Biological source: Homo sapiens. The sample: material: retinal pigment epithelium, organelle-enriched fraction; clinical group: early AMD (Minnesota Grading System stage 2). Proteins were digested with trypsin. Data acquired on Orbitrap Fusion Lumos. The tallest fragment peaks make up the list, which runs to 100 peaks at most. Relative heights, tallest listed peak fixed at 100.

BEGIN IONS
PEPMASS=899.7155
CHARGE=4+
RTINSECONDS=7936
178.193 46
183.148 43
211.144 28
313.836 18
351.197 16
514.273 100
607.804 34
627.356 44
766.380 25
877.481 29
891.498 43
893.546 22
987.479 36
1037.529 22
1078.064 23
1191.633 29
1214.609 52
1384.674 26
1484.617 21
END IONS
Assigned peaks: y5 at 514.273 | y6 +L at 627.356 | y12 at 1384.674 | y13^2 +F at 766.380 | y18^2 at 987.479 | y22^2 at 1191.633 | b8 at 891.498 | b10 +YC[Carbamidomethyl] at 1214.609 | b10^2 at 607.804 | y20-NH3^2 at 1078.064 | b9-NH3 at 1037.529 | int PI-CO at 183.148 | int PI at 211.144
Possible sequences:
1) KGHELVNIYC[Carbamidomethyl]PIVVSNAGLFNTYEHLLPGNAR (0.60)
Measured neutral mass: 3594.833 Da